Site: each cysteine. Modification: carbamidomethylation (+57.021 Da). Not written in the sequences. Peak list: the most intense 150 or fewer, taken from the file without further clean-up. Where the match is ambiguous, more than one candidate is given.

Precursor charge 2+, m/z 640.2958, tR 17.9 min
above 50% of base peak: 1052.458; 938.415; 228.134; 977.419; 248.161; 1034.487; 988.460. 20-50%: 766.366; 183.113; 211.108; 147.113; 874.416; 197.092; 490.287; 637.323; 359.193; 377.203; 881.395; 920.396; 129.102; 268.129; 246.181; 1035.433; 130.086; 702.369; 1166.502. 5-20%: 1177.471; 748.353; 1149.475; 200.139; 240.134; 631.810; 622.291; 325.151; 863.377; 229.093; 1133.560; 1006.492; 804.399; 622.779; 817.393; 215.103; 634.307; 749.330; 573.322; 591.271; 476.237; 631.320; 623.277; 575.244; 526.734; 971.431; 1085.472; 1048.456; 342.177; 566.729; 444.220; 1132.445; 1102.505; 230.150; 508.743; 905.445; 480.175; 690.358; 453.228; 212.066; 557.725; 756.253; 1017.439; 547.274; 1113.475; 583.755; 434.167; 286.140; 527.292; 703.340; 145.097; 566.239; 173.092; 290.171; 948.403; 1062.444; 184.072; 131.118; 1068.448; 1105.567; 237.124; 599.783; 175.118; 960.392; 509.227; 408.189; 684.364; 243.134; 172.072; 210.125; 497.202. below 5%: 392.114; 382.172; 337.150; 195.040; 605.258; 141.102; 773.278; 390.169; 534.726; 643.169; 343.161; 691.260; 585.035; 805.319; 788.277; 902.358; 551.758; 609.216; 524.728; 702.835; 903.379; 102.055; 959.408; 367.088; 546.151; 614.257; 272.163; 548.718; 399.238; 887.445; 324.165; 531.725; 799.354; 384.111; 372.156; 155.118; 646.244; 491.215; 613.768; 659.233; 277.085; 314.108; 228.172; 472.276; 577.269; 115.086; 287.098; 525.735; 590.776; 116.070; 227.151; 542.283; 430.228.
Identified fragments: 147.113: y1+ +K, 248.161: y2+ +T, 377.203: y3+ +E, 490.287: y4+ +L, 637.323: y5+ +M(+15.99), 766.366: y6+ +E, 881.395: y7+ +D, 938.415: y8+ +G, 1052.458: y9+ +N, 526.734: y9++, 1166.502: y10+ +N, 583.755: y10++, 228.134: b2+ +LN, 342.177: b3+ +N, 129.102: y1-H2O+, 130.086: y1-NH3+, 230.150: y2-H2O+, 359.193: y3-H2O+, 472.276: y4-H2O+, 573.322: y5-CH4SO+, 702.369: y6-CH4SO+, 748.353: y6-H2O+, 817.393: y7-CH4SO+, 863.377: y7-H2O+, 874.416: y8-CH4SO+, 920.396: y8-H2O+, 988.460: y9-CH4SO+, 1035.433: y9-NH3+, 1102.505: y10-CH4SO+, 1149.475: y10-NH3+, 551.758: y10-CH4SO++, 575.244: y10-NH3++, 210.125: b2-H2O+, 211.108: b2-NH3+, 324.165: b3-H2O+, 325.151: b3-NH3+, 382.172: b4-NH3+, 497.202: b5-NH3+, 773.278: b7-NH3+, 200.139: a2+, 172.072: NG internal, 229.093: NN internal, 243.134: LE internal, 277.085: EM(+15.99) internal, 287.098: NGD internal, 372.156: EM(+15.99)L-H2O internal, 390.169: EM(+15.99)L internal, 392.114: DEM(+15.99) internal, 491.215: M(+15.99)LET internal, 102.055: immonium E
Candidate: LNNGDEM(+15.99)LETK
Certainty: 99%
Alternative assignments: none in contention
Chemical formula: C51H86N14O22S
Theoretical neutral mass: 1278.5762 Da
Error: +0.7 ppm
Cleavages seen: 10 of 10
Source protein: DUF21 domain-containing protein (KIW84_020221, A0A9D4Y6S5)
Residues whose order the peaks leave open: none

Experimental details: Organism: Lathyrus oleraceus. Digestion was done with trypsin. Run on Orbitrap Eclipse.